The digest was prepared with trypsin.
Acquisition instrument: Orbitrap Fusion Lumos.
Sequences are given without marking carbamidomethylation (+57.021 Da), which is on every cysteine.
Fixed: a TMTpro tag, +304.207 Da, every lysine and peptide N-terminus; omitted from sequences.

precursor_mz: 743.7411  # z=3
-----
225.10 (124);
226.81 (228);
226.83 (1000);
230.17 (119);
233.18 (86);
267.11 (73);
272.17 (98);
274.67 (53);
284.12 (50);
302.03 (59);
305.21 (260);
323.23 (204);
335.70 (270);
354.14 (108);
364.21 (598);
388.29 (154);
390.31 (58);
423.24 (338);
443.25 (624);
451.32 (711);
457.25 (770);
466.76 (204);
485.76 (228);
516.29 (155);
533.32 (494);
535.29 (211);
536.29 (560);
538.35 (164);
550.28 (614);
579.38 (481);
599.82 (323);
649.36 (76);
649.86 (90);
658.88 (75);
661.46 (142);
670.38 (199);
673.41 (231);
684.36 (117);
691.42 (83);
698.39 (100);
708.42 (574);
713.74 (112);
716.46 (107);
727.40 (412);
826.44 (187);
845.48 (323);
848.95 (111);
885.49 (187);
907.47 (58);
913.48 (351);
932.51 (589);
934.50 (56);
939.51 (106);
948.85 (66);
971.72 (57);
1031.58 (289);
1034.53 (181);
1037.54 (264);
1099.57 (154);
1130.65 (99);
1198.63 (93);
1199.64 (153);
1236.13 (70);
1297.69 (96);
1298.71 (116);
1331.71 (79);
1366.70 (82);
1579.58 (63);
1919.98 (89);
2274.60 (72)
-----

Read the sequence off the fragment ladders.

Neutral precursor mass: 2228.201 Da, from m/z 743.7411 at charge 3+.

Take water plus a proton (19.018) as the start and read the y series from the C-terminus:
y1 451.32: +432.30 = K(+304.21)
y2 579.38: +128.06 = Q
y3 708.42: +129.04 = E
y4 845.48: +137.06 = H
y5 932.51: +87.03 = S
y6 1031.58: +99.07 = V
y7 1130.65: +99.07 = V
MH+ exceeds the last y ion by 1098.56, corresponding to residues left unassigned

We read the b series from the N-terminus, starting from a proton (1.007):
b2 533.32: +532.31 = possibly D + L/I, or E + V, or M + P, or N + N, after taking off the terminal +304.21
b3 670.38: +137.06 = H
b4 727.40: +57.02 = G
b5 913.48: +186.08 = W
b6 1099.57: +186.09 = W
b7 1198.63: +99.06 = V
b8 1297.69: +99.06 = V

Partial sequence: [gap 532.31]HGWWVVSHEQK.

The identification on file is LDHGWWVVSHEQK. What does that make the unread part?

532.31 = (+304.21)-LD (calculated 532.318)
Whole peptide: calculated 2228.199 Da, measured 2228.201.

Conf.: confident, 99%
Ions assigned: 451.32 y1, 579.38 y2, 708.42 y3, 845.48 y4, 423.24 y4^2+, 932.51 y5, 466.76 y5^2+, 1031.58 y6, 516.29 y6^2+, 1130.65 y7, 848.95 y11^2+, 533.32 b2, 670.38 b3, 335.70 b3^2+, 727.40 b4, 364.21 b4^2+, 913.48 b5, 457.25 b5^2+, 1099.57 b6, 550.28 b6^2+, 1198.63 b7, 599.82 b7^2+, 1297.69 b8, 649.36 b8^2+, 1298.71 y8-H2O, 649.86 y8-H2O^2+, 390.31 a1, 885.49 a5, 225.10 int. SH, 267.11 int. HE, 354.14 int. SHE, 305.21 whole tag